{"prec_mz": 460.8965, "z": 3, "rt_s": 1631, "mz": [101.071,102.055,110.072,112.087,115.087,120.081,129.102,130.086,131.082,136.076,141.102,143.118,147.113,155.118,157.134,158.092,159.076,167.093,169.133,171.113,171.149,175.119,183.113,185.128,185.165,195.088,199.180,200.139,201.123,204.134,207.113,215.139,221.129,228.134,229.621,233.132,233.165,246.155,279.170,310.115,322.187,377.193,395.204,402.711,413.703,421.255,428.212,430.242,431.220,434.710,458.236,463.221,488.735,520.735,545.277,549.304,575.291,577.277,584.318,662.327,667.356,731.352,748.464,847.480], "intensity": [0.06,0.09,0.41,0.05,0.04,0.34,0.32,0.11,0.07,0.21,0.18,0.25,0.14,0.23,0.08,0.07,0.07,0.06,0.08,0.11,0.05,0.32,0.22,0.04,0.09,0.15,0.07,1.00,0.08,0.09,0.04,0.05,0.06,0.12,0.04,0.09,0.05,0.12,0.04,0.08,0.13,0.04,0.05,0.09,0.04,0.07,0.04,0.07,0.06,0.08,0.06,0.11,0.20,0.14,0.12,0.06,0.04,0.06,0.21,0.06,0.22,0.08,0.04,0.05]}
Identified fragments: 175.119 is y1, 322.187 is y2, 421.255 is y3, 584.318 is y4, 731.352 is y5, 434.710 is y6^2, 463.221 is y7^2, 520.735 is y8^2, 577.277 is y9^2, 228.134 is b2, 158.092 is y1-NH3, 667.356 is y5-CH4SO, 402.711 is y6-CH4SO^2, 431.220 is y7-CH4SO^2, 488.735 is y8-CH4SO^2, 545.277 is y9-CH4SO^2, 200.139 is a2, 167.093 is internal GH-CO, 195.088 is internal GH, 310.115 is internal DGH, 110.072 is H immonium, 112.087 is R-NH3 immonium, 120.081 is F immonium, 136.076 is Y immonium
Plausible peptides:
  NIIDGHM(+15.99)YVFR - very strong, 99%
Chemical formula: C62H93N17O17S; Monoisotopic mass: 1379.6656 Da; Share of listed intensity explained: 56%; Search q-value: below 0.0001; From protein: Peptidase, S24-like (VSAL_p320_13, B6ET56); Residues: 142-152; Protein's organism: Aliivibrio salmonicida; Precursor neutral mass: 1379.668 Da; Stretches of unproven order: N1-I2

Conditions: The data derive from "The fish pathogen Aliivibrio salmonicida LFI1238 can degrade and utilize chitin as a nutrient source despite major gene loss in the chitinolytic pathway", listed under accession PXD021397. The sample material stems from Aliivibrio salmonicida LFI1238. Recorded for this sample: strain: LFI1238; medium: minimal medium with 1% beta-chitin as sole carbon source; time: mid-exponential phase. enzyme=trypsin. Mass spectrometer: Q Exactive. Fragmentation method: HCD.